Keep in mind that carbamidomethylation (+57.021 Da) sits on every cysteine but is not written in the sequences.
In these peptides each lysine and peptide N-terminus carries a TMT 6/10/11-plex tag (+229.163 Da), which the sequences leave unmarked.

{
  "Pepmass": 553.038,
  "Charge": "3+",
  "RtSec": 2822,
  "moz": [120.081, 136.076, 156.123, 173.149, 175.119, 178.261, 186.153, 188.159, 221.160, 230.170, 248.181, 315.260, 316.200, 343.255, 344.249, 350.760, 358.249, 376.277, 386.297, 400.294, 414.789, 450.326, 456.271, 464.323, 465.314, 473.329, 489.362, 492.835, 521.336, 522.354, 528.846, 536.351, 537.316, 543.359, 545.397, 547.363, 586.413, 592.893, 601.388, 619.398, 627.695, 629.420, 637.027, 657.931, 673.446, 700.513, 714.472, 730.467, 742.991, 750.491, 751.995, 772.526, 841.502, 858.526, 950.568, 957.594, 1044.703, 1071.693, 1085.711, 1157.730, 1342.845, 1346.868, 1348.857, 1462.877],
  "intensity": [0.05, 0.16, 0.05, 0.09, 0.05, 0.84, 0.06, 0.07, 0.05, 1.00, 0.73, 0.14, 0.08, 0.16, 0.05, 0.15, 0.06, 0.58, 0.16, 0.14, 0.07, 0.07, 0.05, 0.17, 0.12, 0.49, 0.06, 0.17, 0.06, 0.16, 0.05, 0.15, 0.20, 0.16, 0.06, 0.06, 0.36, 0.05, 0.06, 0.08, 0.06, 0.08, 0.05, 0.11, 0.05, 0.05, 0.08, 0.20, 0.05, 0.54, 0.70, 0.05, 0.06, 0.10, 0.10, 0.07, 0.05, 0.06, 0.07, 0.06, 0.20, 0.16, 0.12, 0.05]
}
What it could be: {"IKVQGSPLK": "very high"}
Backbone bonds with an ion: 8 of 8 | Neutral mass: 1656.092 Da | Order not fixed by the main ion series: none
Explained peaks:
m/z 230.170: intact tag
m/z 315.260: a1
m/z 343.255: b1
m/z 350.760: b2++
m/z 376.277: y1
m/z 400.294: b3++
m/z 464.323: b4++
m/z 489.362: y2
m/z 492.835: b5++
m/z 536.351: b6++
m/z 547.363: p-NH3+++
m/z 586.413: y3
m/z 657.931: y8++
m/z 673.446: y4
m/z 700.513: b2
m/z 730.467: y5
m/z 841.502: y6-NH3
m/z 858.526: y6
m/z 957.594: y7
m/z 1071.693: b6

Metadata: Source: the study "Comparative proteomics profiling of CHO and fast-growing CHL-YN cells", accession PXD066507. The sample was sourced from Cricetulus griseus. Sample details: tmt channels: CHO-K1-IgG cells, CHL-YN-IgG cells, lung tissue (triplicates); fraction: 23. Proteins were cut into peptides with trypsin. Mass spectrometer: Orbitrap Fusion Lumos. Fragmentation method: HCD.